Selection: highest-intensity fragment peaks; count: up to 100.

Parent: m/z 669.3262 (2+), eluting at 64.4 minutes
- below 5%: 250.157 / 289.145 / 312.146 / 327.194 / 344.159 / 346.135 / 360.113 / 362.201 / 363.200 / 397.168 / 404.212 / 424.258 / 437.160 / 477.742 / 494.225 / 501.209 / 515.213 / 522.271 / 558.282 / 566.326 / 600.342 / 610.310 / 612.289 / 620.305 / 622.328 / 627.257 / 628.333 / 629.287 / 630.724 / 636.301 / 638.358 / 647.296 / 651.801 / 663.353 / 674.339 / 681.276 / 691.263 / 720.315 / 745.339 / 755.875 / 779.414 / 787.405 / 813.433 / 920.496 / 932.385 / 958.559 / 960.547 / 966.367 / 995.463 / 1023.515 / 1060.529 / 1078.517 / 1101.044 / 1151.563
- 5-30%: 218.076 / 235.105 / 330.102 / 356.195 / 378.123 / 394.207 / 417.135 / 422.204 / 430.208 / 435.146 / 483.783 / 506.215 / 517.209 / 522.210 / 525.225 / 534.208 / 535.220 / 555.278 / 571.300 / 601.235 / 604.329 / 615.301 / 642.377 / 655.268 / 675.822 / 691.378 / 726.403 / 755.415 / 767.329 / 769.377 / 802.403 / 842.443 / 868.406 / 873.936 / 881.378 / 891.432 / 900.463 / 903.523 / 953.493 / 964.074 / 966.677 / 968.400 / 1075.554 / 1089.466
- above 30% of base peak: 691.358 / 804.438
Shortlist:
1) DFDGVLSELSQK (firm, 99%)
Calculated mass: 1336.6511 Da
Precursor mass error: -9.9 ppm
Matched intensity: 37%
Cleavages seen: 7 of 11
Specificity: one end was not made by the enzyme
Order not fixed by the main ion series: D1-F2, E8-L9, S10-K12
Identified fragments: 235.105 a2, 360.113 b3-H2O, 362.201 y3, 378.123 b3, 394.207 y7-NH3^2+, 417.135 b4-H2O, 435.146 b4, 534.208 b5, 604.329 y5, 629.287 b6-H2O, 647.296 b6, 674.339 y6-NH3, 691.358 y6, 787.405 y7-NH3, 804.438 y7, 903.523 y8, 960.547 y9, 1075.554 y10

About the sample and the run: Digestion: trypsin.